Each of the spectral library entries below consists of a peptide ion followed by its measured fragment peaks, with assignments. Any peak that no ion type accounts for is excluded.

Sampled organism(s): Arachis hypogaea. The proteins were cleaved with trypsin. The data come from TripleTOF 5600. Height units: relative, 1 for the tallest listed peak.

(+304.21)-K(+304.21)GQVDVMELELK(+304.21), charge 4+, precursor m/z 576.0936
	305.212;0.20 <tag ion>
	451.319;1.00 <y1>
	564.395;0.12 <y2>
	683.894;0.11 <b7^2+>
	737.511;0.12 <b1>
	922.597;0.24 <b3>
	1136.683;0.76 <b5>
	1235.769;0.41 <b6>
	1495.863;0.41 <b8>
	1737.970;0.09 <b10>
Est. probability: 99%

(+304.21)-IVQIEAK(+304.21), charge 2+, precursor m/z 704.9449
	390.308;0.02 <a1>
	418.295;0.24 <b1>
	451.315;0.07 <y1>
	517.367;0.07 <b2>
	522.362;0.04 <y2>
	645.431;0.12 <b3>
	651.398;0.05 <y3>
	758.508;0.05 <b4>
	764.493;0.03 <y4>
	875.508;0.02 <y5-17>
	887.557;0.03 <b5>
	892.551;0.03 <y5>
	958.591;0.02 <b6>
	991.604;0.13 <y6>
	1408.900;1.00 <parent>
Est. probability: 90%

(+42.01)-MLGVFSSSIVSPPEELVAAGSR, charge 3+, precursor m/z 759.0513
	174.055;0.11 <b1>
	287.141;0.60 <b2>
	344.163;1.00 <b3>
	443.239;0.36 <b4>
	444.221;0.11 <y5-17>
	461.250;0.25 <y5>
	560.309;0.14 <y6>
	590.305;0.17 <b5>
	673.407;0.13 <y7>
	802.430;0.16 <y8>
	1028.552;0.43 <y10>
	1125.589;0.65 <y11>
	1212.630;0.20 <y12>
	1311.707;0.16 <y13>
Est. probability: 99%